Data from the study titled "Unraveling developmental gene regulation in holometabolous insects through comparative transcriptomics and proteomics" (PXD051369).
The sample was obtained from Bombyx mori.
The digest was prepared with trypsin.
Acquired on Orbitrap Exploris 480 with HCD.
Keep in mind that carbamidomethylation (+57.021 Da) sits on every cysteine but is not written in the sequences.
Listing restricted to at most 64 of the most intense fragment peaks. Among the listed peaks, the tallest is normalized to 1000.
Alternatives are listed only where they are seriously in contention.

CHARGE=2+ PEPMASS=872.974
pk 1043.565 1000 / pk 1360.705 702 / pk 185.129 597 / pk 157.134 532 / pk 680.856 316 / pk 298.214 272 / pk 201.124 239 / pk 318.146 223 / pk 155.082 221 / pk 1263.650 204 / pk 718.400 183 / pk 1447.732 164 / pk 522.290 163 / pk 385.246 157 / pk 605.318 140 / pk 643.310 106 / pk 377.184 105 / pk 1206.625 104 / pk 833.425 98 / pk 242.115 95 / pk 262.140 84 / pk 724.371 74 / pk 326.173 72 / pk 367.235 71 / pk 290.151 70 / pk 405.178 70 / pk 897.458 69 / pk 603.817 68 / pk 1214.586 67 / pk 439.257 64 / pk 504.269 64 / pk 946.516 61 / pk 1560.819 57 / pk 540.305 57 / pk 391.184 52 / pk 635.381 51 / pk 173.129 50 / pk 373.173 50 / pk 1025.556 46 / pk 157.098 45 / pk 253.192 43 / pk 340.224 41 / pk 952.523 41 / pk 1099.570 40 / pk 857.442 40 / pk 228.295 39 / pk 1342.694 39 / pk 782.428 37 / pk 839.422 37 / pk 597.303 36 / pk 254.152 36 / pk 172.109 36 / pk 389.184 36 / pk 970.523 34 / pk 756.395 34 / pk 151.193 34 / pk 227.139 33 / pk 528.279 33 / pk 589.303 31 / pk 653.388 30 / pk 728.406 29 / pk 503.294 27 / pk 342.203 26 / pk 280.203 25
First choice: AILSPGYPLDLTIEDK
Assignment confidence: 0.99
Close rivals: none in contention
PTMs: none
Calculated monoisotopic mass: 1743.9295 Da
Matched intensity: 85%
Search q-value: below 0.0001
From protein: Arylphorin subunit alpha (A0A8R2C8Y4)
Position in protein: 629-644
Measured neutral mass: 1743.933 Da
Order taken from the database: A1-I2, D15-K16
Fragment annotation:
mz,ion
155.082,internal PG
157.134,a2+
173.129,internal LS-CO
185.129,b2+
201.124,internal LS
242.115,internal SPG
262.140,y2+
280.203,b3-H2O+
298.214,b3+
318.146,internal PGY
326.173,internal PLD
342.203,internal LDL
367.235,b4-H2O+
373.173,y3-H2O+
385.246,b4+
391.184,y3+
405.178,internal SPGY
439.257,internal PLDL
504.269,y4+
522.290,y9++
540.305,internal PLDLT
603.817,y10++
605.318,y5+
643.310,internal PGYPLD
653.388,internal PLDLTI
680.856,y12++
718.400,y6+
724.371,y13++
833.425,y7+
946.516,y8+
1025.556,y9-H2O+
1043.565,y9+
1206.625,y10+
1263.650,y11+
1342.694,y12-H2O+
1360.705,y12+
1447.732,y13+
1560.819,y14+